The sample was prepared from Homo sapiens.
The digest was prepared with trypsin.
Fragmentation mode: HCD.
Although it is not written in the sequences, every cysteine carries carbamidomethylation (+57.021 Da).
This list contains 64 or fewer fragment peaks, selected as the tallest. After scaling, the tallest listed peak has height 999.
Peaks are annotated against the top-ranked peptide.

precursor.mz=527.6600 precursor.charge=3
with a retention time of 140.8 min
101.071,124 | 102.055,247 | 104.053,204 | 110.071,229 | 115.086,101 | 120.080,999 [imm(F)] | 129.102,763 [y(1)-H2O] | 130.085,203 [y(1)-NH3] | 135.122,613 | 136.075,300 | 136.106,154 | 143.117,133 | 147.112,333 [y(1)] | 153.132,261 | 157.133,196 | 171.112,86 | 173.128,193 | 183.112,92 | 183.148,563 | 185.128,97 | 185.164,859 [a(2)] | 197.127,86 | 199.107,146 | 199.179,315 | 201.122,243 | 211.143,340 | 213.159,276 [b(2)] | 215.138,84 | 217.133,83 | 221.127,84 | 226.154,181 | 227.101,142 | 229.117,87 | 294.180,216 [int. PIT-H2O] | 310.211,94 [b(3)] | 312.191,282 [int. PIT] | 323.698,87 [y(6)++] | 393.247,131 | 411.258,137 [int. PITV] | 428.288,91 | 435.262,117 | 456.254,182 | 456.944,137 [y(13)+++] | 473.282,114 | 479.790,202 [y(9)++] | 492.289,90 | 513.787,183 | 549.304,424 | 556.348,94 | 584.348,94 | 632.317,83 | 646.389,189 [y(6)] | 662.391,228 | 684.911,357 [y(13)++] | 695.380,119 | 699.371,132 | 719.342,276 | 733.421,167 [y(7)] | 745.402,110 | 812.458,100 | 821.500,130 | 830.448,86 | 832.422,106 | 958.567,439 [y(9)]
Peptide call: VLPITVPKSPAFALK (confidence 0.90)
Mods: none; Matched intensity: 41%; Protein: Targeting protein for Xklp2 (TPX2, Q9ULW0); Species: Homo sapiens; Precursor neutral mass: 1579.958 Da; Stretches of unproven order: V1-L2, I4-V6, P7-K8, P10-L14